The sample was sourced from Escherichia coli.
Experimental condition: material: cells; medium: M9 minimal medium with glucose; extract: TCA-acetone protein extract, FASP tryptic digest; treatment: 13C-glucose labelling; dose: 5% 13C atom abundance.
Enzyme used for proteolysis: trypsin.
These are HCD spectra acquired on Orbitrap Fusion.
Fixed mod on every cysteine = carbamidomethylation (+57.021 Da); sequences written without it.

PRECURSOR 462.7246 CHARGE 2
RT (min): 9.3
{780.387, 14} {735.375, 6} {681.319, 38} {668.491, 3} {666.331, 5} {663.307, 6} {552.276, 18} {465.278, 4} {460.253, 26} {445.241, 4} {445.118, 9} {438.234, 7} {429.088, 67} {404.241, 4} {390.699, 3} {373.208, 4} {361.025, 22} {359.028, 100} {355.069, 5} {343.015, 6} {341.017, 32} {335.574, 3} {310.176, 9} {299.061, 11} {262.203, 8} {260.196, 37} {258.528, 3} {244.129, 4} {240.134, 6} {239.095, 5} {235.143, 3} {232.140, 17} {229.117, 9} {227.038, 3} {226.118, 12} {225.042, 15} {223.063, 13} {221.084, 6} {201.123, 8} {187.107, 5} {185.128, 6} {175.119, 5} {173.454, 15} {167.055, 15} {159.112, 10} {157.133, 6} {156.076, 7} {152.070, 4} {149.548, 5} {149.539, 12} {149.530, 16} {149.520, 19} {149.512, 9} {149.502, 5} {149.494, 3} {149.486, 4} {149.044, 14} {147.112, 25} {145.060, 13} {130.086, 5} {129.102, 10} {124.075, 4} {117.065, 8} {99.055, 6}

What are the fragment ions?
a2 = 117.07, y1-H2O = 129.10, y1-NH3 = 130.09, b2 = 145.06, y1 = 147.11, b3-H2O = 226.12, b3 = 244.13, y2 = 310.18, y7(2+) = 390.70, y4 = 438.23, y5 = 552.28, y6-H2O = 663.31, y6 = 681.32, y7 = 780.39

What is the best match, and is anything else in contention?
GSVENGAYK (0.99)

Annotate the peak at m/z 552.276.
m/z: 552.276 | Ion: y5 | Description: the last 5 residues (NGAYK), charge 1+